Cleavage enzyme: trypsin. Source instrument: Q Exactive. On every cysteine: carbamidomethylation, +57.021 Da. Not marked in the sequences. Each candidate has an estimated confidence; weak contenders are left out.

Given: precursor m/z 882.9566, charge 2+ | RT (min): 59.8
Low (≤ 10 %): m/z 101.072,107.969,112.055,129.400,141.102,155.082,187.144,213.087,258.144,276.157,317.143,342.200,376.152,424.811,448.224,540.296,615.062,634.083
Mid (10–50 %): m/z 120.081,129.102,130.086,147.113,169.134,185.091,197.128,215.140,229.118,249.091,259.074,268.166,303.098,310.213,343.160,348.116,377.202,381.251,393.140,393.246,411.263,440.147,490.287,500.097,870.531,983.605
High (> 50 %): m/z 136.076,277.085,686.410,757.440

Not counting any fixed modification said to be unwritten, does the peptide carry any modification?
Yes, specifically oxidation on M1.

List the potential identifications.
M(ox)EYNDILIAPVLTEK
Confidence in the match: very strong, 99%
Next best: none

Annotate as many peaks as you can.
ion	m/z
y1-H2O	129.10
y1-NH3	130.09
imm(Y)	136.08
y1	147.11
int(PV-CO)	169.13
int(LT-CO)	187.14
int(PV)	197.13
b2-CH4SO	213.09
int(LT)	215.14
int(DI)	229.12
a2	249.09
y2-H2O	258.14
b2-H2O	259.07
int(APV)	268.17
y2	276.16
b2	277.09
int(PVL)	310.21
int(DIL)	342.20
int(NDI)	343.16
b3-CH4SO	376.15
y3	377.20
int(IAPV)	381.25
int(YND)	393.14
b3	440.15
y4	490.29
y6	686.41
y7	757.44
y8	870.53
y9	983.61

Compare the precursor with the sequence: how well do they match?
The calculated m/z comes out at 882.9580, for an error of -1.6 ppm.